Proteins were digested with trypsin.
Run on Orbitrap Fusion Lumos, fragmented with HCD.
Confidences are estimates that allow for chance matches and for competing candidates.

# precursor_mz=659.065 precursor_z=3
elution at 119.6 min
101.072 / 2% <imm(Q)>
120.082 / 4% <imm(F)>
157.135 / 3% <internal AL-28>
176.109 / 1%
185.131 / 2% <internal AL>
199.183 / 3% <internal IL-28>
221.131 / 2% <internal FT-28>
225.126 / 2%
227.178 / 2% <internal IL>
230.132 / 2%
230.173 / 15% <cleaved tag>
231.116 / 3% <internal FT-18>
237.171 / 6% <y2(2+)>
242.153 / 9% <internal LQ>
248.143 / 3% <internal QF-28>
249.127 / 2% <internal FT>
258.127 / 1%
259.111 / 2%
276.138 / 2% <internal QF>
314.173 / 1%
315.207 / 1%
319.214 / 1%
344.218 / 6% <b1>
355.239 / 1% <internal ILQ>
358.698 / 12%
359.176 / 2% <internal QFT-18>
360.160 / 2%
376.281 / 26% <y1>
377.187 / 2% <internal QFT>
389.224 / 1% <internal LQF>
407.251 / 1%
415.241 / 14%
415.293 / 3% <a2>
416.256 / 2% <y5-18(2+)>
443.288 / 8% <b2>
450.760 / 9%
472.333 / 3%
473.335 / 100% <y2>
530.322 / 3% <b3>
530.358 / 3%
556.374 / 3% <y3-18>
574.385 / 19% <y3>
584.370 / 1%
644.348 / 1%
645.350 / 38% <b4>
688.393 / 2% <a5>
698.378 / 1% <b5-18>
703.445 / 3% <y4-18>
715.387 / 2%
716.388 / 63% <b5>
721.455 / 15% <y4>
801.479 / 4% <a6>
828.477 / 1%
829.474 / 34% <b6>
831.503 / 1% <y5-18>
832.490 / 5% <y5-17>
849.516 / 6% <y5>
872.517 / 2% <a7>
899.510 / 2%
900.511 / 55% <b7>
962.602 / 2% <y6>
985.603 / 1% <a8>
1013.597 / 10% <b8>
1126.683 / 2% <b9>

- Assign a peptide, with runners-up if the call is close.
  {"(+229.16)-NVSDALAILQFTPK(+229.16)": "99%"}

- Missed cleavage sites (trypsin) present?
  The peptide contains none.

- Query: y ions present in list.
  y1, y2, y3, y4, y5 and y6.

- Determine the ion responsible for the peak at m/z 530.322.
  The ion b3 gives the peak at m/z 530.322; it corresponds to the first 3 residues (NVS), charge 1+.

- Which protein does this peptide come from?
  Large ribosomal subunit protein uL22 (rplV, B8G1X1), residues 29 to 42.